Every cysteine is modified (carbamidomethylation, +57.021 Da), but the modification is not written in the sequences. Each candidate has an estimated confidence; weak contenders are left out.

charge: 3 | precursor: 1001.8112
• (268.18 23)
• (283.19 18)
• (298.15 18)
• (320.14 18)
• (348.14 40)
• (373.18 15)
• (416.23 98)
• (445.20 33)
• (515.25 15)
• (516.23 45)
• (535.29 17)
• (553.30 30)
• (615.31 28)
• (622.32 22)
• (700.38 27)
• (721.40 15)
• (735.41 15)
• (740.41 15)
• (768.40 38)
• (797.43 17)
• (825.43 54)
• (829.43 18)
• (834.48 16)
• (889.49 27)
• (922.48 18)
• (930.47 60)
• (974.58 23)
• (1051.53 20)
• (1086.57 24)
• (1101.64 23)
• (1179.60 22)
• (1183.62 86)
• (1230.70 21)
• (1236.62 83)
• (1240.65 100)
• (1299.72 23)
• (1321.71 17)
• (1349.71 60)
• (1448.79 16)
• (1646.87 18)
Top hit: (fo)-DGFPAVLGHEGAGIVESVGPGVTEFHPGDK
Reliability: 80%
Alternative assignments: something unlisted (20%)
Peaks accounted for: 320.14: a3; 348.14: b3; 416.23: y4; 445.20: b4; 515.25: y9(2+); 516.23: b5; 535.29: y5-18; 553.30: y5; 615.31: b6; 700.38: y6; 740.41: y22(3+); 797.43: y24(3+); 829.43: y7; 922.48: b9; 930.47: y8; 1051.53: b10; 1086.57: y10; 1179.60: b12; 1183.62: y11; 1236.62: b13; 1240.65: y12; 1321.71: y13-18 or a14; 1349.71: b14; 1448.79: b15; 1646.87: b17-18

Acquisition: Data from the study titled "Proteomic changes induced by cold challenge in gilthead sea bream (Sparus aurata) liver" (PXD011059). The sample material stems from Sparus aurata. Experimental condition: material: liver (pool of three fish); time: t2 (end of 4-week cold maintenance at 11 °C); medium: experimental feed formulation; setting: recirculating aquaculture system tanks; extract: urea/thiourea/CHAPS protein extract, filter-aided tryptic digest. Protease: trypsin. Instrument for these spectra: Q-Tof Ultima. Fragment masses are of low resolution, good to about 0.5 m/z.